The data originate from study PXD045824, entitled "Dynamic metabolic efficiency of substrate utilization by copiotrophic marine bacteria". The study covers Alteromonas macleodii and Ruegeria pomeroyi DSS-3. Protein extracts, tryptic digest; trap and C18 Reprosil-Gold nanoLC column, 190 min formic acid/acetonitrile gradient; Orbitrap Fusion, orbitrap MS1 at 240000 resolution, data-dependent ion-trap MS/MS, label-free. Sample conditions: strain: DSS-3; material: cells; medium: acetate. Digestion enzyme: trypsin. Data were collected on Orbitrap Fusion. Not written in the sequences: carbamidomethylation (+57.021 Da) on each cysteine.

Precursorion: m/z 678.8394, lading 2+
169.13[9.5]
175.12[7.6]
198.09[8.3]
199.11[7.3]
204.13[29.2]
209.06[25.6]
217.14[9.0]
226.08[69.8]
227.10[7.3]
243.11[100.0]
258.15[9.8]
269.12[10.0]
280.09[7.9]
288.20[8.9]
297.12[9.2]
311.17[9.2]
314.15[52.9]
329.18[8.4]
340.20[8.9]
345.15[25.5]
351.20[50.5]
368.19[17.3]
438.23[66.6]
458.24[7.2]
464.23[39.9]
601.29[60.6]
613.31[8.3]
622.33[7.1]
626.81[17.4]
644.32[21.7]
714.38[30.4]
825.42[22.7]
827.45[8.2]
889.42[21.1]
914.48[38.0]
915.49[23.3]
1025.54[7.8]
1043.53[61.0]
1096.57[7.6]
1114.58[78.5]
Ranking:
1. NQAESLIHSTEK (99%)
Modifications: none
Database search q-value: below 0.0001
Protein: Chaperone protein DnaK (dnaK, Q5LWJ6)
Protein positions: 532-543
Species: Ruegeria pomeroyi
Residues whose order the peaks leave open: N1-Q2, S9-K12
Assignments: 226.08 is b2-NH3 | 243.11 is b2 | 258.15 is y2-H2O | 297.12 is b3-NH3 | 314.15 is b3 | 464.23 is y4 | 601.29 is y5 | 613.31 is y11-NH3++ | 714.38 is y6 | 827.45 is y7 | 914.48 is y8 | 1025.54 is y9-H2O | 1043.53 is y9 | 1096.57 is y10-H2O | 1114.58 is y10